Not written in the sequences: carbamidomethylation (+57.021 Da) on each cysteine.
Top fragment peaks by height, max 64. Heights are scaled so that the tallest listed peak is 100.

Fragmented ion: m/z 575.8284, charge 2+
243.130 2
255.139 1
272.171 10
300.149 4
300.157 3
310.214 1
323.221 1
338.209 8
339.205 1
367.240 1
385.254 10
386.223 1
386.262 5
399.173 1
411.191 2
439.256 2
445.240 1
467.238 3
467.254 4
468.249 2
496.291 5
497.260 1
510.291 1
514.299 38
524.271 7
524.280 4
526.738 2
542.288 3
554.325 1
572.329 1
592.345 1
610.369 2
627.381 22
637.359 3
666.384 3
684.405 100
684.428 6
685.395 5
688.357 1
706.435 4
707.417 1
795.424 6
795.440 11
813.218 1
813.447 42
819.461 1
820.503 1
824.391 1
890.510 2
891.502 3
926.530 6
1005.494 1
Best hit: [Gln->pyro-Glu]-QILEGIEIPR, probability 0.99
Modified residues: cyclisation to pyroglutamate on the N-terminus
Calculated monoisotopic mass: 1149.6394 Da
Backbone bonds with an ion: 7 of 9
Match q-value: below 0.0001
Neutral mass: 1149.642 Da
Labelled peaks:
272.171,y2+ +PR
385.254,y3+ +I
514.299,y4+ +E
627.381,y5+ +I
684.405,y6+ +G
813.447,y7+ +E
926.530,y8+ +L
338.209,b3+ +[Gln->pyro-Glu]-QIL
467.254,b4+ +E
524.271,b5+ +G
637.359,b6+ +I
496.291,y4-H2O+
795.440,y7-H2O+
310.214,a3+
439.256,a4+
300.157,internal-LEG

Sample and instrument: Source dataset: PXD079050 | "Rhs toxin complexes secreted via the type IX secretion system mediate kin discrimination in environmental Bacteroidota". Origin (species): Chryseobacterium nematophagum. Recorded for this sample: material: culture supernatant (secreted proteins); time: overnight culture; extract: TCA precipitation. Digestion protease: trypsin. Mass spectrometer used: timsTOF HT.